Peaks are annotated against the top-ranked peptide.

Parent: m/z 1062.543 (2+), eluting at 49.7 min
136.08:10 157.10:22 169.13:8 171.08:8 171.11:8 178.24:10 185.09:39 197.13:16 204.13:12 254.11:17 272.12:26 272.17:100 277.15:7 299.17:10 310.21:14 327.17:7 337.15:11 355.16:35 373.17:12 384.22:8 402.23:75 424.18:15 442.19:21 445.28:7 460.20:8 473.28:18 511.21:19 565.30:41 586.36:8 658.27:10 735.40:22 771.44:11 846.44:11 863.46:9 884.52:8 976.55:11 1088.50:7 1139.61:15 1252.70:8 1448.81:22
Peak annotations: y2 at 204.13 | y4 at 402.23 | y5 at 565.30 | y7 at 735.40 | y8 at 863.46 | y9 at 976.55 | y10 at 1139.61 | y11 at 1252.70 | y13 at 1448.81 | b2 at 185.09 | b3 at 272.12 | b4 at 373.17 | b5 at 460.20 | y4-H2O at 384.22 | y8-NH3 at 846.44 | b3-H2O at 254.11 | b4-H2O at 355.16 | b5-H2O at 442.19 | b7-H2O at 658.27 | a2 at 157.10 | int. PV-CO at 169.13 | int. GI at 171.11 | int. PV at 197.13 | int. LY at 277.15 | int. IQG at 299.17 | int. PVL at 310.21 | int. PVLY at 473.28 | int. PVLYI at 586.36 | imm. Y at 136.08
Ranked matches:
* [+26.0157]-SASTSSEPVLYIQGIYPTGK | good
Modifications: an acetaldehyde adduct on the N-terminus
Calculated monoisotopic mass: 2123.0787 Da
Intensity explained: 72%
Cleavages seen: 13 of 19
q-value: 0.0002
Precursor neutral mass: 2123.071 Da
Order taken from the database: S1-A2, S6-E7, P8-V9, G14-I15, P17-T18, G19-K20

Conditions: The sample was taken from Prevotella intermedia ATCC 25611 = DSM 20706. The sample: strain: ATCC 25611; medium: brain-heart infusion and tryptic soy broth with hemin, vitamin K and cysteine; time: 24 h growth. Proteins were cut into peptides with trypsin. Note that the instrument was Orbitrap Fusion Lumos.